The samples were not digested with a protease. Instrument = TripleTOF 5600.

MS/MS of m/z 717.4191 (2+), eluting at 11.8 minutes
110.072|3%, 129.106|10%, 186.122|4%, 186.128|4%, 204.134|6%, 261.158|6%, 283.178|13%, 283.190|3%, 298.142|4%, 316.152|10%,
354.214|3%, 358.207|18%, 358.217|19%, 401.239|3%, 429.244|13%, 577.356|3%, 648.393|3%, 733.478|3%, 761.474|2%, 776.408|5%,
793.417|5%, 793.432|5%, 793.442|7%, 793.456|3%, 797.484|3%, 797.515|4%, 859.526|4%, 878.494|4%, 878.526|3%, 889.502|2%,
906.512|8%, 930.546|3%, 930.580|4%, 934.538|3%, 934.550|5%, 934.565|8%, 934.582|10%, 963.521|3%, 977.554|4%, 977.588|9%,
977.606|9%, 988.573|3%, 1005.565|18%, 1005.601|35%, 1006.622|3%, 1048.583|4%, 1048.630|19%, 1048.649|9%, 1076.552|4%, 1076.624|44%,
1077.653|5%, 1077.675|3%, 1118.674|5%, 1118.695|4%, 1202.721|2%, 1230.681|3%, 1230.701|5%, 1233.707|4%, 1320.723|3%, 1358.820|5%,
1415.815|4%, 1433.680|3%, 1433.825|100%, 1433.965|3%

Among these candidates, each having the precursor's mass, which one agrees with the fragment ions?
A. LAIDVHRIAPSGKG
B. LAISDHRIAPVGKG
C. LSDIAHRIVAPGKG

LSDIAHRIVAPGKG (C). b and y ions with a match: 4 for A, 9 for B and 15 for C.

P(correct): 99%
Fragment assignments: precursor 1433.825, b10 1076.624, b9 1005.601, a10 1048.630, y4 358.207, int. PGK 283.178, y5 429.244, b3 316.152, a9 977.588, y9 934.565, b8 906.512, y3 261.158, y2 204.134, b12 1230.701, y11 1118.674, b7 793.432, b7-NH3 776.408, b3-H2O 298.142, y12 1233.707, y2-H2O 186.122, a8 878.526, y13 1320.723, H immonium 110.072, y8 797.484, b9-NH3 988.573, int. APGK 354.214, b8-NH3 889.502